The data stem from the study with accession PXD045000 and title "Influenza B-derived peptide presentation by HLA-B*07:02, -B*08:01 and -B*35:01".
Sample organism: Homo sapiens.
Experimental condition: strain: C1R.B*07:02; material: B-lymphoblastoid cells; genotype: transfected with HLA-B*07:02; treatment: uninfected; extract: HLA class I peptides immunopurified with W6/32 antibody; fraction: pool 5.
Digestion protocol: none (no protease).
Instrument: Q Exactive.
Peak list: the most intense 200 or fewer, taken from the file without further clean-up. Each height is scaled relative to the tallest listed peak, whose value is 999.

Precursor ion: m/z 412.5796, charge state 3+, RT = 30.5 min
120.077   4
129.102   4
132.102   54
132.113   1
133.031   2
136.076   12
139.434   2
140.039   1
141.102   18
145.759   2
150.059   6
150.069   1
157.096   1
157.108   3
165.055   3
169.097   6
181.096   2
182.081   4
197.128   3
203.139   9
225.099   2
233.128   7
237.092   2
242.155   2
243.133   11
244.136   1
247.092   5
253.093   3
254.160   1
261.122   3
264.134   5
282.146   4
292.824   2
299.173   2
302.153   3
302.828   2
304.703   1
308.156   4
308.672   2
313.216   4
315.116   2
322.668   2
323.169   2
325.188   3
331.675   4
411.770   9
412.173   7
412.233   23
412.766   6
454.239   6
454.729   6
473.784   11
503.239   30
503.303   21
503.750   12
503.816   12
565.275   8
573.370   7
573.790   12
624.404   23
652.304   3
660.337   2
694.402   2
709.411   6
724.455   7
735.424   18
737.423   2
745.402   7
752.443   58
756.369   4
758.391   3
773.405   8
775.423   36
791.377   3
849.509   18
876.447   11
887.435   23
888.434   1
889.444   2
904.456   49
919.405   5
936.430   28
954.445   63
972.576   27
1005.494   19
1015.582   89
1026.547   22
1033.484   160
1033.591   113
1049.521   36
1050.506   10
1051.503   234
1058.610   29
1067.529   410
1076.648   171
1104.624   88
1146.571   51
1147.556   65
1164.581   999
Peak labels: y1 at 132.102, y2 at 203.139, b2 at 254.160, b5 at 624.404, b6 at 752.443, b7 at 849.509, b8^2 at 473.784, b9 at 1033.591, b10 at 1104.624, b6-NH3 at 735.424, b9-H2O at 1015.582, a6 at 724.455
Interpretation: RPRTLQPPSAL [confident, 99%]
Formula: C54H94N18O15
Calculated monoisotopic mass: 1234.7146 Da
Mass error: +1.9 ppm
Share of listed intensity explained: 15%
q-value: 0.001
Protein: Neurosecretory protein VGF (VGF, O15240)
Precursor neutral mass: 1234.717 Da